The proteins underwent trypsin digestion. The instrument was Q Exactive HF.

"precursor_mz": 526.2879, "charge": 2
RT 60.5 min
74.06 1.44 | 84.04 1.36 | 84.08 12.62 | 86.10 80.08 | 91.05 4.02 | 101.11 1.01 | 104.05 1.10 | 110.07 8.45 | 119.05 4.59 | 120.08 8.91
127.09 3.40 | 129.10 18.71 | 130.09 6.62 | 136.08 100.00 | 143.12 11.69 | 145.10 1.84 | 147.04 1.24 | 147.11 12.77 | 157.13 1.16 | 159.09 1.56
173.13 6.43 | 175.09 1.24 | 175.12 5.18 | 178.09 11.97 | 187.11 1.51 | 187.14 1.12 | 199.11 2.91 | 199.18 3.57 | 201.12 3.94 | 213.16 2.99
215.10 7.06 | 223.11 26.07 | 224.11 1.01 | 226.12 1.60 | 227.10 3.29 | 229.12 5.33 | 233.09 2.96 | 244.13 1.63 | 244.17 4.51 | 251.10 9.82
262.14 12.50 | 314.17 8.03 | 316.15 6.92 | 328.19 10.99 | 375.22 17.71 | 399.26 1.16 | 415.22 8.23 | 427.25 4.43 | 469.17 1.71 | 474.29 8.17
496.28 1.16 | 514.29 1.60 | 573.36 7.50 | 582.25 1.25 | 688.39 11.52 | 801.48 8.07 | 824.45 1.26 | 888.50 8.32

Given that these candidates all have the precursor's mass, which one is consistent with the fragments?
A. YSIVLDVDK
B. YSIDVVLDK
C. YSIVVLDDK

Option B: YSIDVVLDK. In terms of matched b and y ions, the counts are 6 for A, 9 for B and 6 for C.

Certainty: high, 99%
Marked peaks: 136.08 = immonium Y; 86.10 = immonium L/I; 223.11 = a2; 129.10 = y1-H2O; 375.22 = y3; 147.11 = y1; 84.08 = immonium K-NH3; 262.14 = y2; 688.39 = y6; 328.19 = int IDV; 251.10 = b2; 888.50 = y8; 415.22 = int SIDV; 474.29 = y4; 801.48 = y7; 314.17 = int DVV; 573.36 = y5; 215.10 = int DV; 316.15 = int SID; 130.09 = y1-NH3; 173.13 = int SI-CO; 229.12 = int ID; 427.25 = int IDVV; 201.12 = int SI; 213.16 = int VL; 233.09 = b2-H2O; 244.13 = y2-H2O; 187.11 = int DV-CO; 101.11 = immonium K